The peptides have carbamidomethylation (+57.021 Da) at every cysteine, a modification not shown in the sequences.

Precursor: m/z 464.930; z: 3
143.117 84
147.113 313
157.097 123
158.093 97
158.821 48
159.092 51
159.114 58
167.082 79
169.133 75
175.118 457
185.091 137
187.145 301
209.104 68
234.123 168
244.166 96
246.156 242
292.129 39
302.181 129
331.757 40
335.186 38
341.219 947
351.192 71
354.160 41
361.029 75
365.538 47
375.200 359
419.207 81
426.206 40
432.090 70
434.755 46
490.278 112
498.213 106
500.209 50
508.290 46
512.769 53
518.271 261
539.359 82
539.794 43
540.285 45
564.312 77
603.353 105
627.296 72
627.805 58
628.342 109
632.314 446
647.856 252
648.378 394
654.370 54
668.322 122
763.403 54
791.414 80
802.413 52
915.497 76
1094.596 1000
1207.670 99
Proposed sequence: DRFVNLGIHPPK, firm, 99%
Formula: C64H101N19O16 | Calculated monoisotopic mass: 1391.7674 Da | Matched intensity: 34% | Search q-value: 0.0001
What each peak is: y1 (147.113), y2 (244.166), y3 (341.219), b3 (419.207), a4 (490.278), b4 (518.271), b5 (632.314), y6 (648.378), b7 (802.413), b8 (915.497)

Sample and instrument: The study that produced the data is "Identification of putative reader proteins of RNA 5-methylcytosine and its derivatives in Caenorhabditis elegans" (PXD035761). The origin of the sample is Caenorhabditis elegans. Recorded for this sample: material: whole worm lysate, RNA bait pulldown; time: gravid adult; medium: NGM plates with E. coli HB101. For digestion, trypsin was used. Instrument = Q Exactive. Processing: isotope clusters collapsed and converted to charge 1; other peaks left as measured.